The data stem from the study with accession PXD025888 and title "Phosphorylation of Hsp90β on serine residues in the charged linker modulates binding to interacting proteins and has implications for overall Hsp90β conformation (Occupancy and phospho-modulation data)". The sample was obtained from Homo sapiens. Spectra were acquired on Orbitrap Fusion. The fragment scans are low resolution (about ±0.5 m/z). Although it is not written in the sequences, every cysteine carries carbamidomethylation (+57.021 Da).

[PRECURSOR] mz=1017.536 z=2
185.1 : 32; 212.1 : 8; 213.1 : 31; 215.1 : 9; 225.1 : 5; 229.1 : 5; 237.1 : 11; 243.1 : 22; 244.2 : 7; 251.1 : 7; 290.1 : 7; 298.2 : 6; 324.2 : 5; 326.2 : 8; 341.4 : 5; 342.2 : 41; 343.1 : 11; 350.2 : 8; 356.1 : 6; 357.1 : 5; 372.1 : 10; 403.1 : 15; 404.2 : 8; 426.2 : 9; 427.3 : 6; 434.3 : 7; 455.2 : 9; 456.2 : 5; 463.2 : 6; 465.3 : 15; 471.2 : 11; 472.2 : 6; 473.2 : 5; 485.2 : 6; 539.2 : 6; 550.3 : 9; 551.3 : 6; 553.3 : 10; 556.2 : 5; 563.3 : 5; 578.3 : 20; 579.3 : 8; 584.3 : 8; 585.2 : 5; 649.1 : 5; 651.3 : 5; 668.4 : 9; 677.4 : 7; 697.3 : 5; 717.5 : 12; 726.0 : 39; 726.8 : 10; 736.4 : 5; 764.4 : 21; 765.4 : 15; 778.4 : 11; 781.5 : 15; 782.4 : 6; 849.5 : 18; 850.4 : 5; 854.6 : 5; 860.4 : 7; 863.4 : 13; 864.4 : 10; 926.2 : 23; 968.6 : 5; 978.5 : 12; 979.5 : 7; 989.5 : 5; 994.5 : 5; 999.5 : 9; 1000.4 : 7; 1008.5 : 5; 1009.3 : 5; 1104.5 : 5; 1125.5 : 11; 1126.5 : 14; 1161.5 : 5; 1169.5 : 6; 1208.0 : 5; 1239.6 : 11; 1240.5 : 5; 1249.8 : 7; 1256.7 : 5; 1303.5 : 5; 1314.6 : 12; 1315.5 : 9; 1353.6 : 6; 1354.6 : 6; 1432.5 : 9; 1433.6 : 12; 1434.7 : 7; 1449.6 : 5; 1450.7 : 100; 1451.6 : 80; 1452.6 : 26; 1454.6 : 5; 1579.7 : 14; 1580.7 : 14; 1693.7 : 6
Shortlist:
1. VLELEPNNFEATNELR[Label:13C(6)15N(4)]K[Label:13C(6)15N(2)], 99%
PTMs: a heavy SILAC label on R16 and a heavy SILAC label on K17
Calculated monoisotopic mass: 2033.0548 Da
Bond coverage: 12 of 16
Observed mass: 2033.057 Da
Identified fragments:
434.3 y3
563.3 y4
849.5 y7
978.5 y8
1125.5 y9
1239.6 y10
1353.6 y11
1450.7 y12
726.0 y12 2+
1579.7 y13
213.1 b2
342.2 b3
455.2 b4
584.3 b5
1256.7 b11
668.4 y11-H2O 2+
1433.6 y12-NH3
781.5 y13-H2O 2+
324.2 b3-H2O
1454.6 b13-NH3
185.1 a2
556.2 a5
778.4 y6 or b7-NH3
1008.5 p-H2O 2+
850.4 y7 isotope
979.5 y8 isotope
1240.5 y10 isotope
1354.6 y11 isotope
1434.7 y12-NH3 isotope
1451.6 y12 isotope
1580.7 y13 isotope